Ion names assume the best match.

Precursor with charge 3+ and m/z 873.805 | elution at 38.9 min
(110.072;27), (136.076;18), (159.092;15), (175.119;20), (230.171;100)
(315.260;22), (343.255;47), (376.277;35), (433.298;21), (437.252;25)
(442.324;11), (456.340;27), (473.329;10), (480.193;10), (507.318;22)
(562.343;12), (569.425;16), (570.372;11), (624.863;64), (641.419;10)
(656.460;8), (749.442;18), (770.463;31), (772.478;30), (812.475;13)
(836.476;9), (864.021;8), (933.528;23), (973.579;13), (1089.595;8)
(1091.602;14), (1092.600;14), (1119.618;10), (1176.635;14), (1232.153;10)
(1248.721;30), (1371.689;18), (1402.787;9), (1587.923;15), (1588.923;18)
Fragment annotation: 175.119 y1 +R, 437.252 y3 +VY, 1248.721 y8, 624.863 y8^2, 343.255 b1 +(tmt)-L, 442.324 b2 +V, 641.419 b4 +QA, 770.463 b5 +E, 933.528 b6 +Y, 1371.689 b9 +WHD, 315.260 a1, 812.475 int(PIK(tmt)ED), 110.072 immonium H, 136.076 immonium Y, 159.092 immonium W, 230.171 intact tag
Putative peptide: (tmt)-LVQAEYWHDPIK(tmt)EDVYR (99%)
Modifications: a TMT 6/10/11-plex tag on the N-terminus and a TMT 6/10/11-plex tag on K12 | Chemical formula: C116[13C]8H185N27[15N]2O33 | Calculated mass: 2618.3899 Da | Bonds covered: 8 of 16 | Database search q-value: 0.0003 | Neutral mass: 2618.393 Da | Stretches of unproven order: Q3-A4, W7-D9, P10-D14, V15-Y16

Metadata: Source species: Homo sapiens. Sample details: run type: fraction series; material: synovial tissue; mixed groups: rheumatoid arthritis pools and osteoarthritis pools; extract: high pH reversed-phase peptide fraction. The proteins underwent trypsin digestion. Instrument = Q Exactive; fragmentation = HCD.